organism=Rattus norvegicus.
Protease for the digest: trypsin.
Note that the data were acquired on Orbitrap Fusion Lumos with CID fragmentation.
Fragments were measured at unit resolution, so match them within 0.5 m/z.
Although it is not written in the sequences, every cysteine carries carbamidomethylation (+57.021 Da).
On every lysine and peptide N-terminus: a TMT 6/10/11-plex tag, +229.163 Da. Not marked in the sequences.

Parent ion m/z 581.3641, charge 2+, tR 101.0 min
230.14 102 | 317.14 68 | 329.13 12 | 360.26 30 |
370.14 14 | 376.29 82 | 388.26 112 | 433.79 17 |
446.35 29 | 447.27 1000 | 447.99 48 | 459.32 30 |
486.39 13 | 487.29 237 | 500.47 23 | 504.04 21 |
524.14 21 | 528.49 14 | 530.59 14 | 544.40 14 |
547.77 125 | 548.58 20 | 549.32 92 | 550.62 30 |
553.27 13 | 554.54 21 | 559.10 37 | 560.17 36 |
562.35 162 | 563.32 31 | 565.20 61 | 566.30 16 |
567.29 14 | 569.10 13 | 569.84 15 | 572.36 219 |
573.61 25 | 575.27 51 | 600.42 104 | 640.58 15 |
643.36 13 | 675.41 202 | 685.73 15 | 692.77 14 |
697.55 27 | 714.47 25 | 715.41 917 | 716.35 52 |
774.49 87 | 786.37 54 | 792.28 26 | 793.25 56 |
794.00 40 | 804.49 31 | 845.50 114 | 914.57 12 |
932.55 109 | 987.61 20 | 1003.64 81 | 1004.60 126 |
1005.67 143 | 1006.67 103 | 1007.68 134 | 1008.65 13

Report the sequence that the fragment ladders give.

The precursor's neutral mass is 1160.714 Da, given m/z 581.3641 and charge 2+.

Series: y; read from: C-terminus; start: water plus a proton (19.018):
y1 376.29: +357.27 = K(+229.16)
y2 447.27: +70.98 = A
y3 562.35: +115.08 = D
y4 675.41: +113.06 = L/I
y5 774.49: +99.08 = V
y6 845.50: +71.01 = A
The gap from the last y ion to the whole peptide (MH+) is 316.22, which corresponds to S with the terminal +229.16

Reading from the N-terminal end, the b series starts at a proton (1.007):
b1 317.14: +316.13 = S with the terminal +229.16
b2 388.26: +71.12 = A
b3 487.29: +99.03 = V
b4 600.42: +113.13 = L/I
b5 715.41: +114.99 = D
b6 786.37: +70.96 = A
Going from the last b ion to the whole peptide (MH+ minus water): 357.34 = K(+229.16)

It matches SAVIDAK, which is 1160.717 Da by calculation. The masses do not tell L from I, so that choice is not read from the ladders.

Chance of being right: 0.99
Peaks accounted for: 376.29 = y1; 447.27 = y2; 562.35 = y3; 675.41 = y4; 774.49 = y5; 845.50 = y6; 317.14 = b1; 388.26 = b2; 487.29 = b3; 600.42 = b4; 715.41 = b5; 786.37 = b6; 360.26 = a2; 459.32 = a3; 572.36 = parent-18^2+; 563.32 = y3 M+1; 716.35 = b5 M+1